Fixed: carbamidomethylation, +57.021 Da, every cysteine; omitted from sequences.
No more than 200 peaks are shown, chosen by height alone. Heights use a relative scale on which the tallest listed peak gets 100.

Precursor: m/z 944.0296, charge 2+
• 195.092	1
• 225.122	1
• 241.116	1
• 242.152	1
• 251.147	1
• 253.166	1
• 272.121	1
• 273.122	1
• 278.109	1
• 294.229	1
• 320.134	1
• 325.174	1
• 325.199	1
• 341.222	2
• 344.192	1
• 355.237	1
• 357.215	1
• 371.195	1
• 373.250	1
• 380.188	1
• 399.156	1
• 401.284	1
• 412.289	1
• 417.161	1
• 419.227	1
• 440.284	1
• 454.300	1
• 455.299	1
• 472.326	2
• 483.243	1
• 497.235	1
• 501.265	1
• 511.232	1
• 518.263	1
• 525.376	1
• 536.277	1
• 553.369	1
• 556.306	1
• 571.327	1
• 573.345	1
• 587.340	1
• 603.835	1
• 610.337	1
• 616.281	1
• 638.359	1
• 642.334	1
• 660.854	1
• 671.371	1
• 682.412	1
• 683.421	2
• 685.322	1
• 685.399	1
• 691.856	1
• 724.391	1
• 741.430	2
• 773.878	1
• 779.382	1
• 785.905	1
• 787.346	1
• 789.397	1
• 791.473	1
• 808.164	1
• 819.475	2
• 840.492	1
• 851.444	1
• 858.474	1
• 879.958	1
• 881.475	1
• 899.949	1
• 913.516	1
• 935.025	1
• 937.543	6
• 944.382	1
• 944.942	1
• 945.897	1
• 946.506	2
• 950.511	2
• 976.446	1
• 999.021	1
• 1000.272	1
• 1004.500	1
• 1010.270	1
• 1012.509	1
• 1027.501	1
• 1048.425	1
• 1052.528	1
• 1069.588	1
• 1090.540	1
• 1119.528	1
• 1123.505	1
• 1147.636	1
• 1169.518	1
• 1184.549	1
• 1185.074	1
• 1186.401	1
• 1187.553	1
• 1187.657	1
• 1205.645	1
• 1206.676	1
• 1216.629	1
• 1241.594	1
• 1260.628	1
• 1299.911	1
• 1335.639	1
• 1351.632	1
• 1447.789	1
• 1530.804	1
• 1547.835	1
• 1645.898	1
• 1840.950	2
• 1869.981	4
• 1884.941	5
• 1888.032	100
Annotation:
401.284	y3
472.326	y4
741.430	y7
840.492	y8
937.543	y9
1205.645	y11
1447.789	y13
724.391	y13++
1645.898	y15
242.152	b2
341.222	b3
440.284	b4
553.369	b5
682.412	b6
819.475	b7
950.511	b8
455.299	y4-NH3
1187.657	y11-H2O
225.122	b2-NH3
642.334	b12-NH3++
525.376	a5
935.025	precursor-H2O++
Best candidate: LQVVLEHMPVGPDAILR (good)
Mods: none
Bond coverage: 11 of 16
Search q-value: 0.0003
From protein: Large proline-rich protein BAG6 (BAG6, P46379)
Location: 922-938
Protein's organism: Homo sapiens

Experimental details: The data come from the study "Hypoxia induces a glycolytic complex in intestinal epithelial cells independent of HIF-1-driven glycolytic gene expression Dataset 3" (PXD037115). Derived from Homo sapiens. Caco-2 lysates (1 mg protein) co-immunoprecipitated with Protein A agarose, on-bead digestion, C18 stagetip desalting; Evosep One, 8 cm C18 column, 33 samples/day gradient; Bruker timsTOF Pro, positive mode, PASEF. Recorded for this sample: strain: Caco-2; material: cells. For digestion, trypsin was used. Charge deconvolution was applied to those fragments whose charge was readable.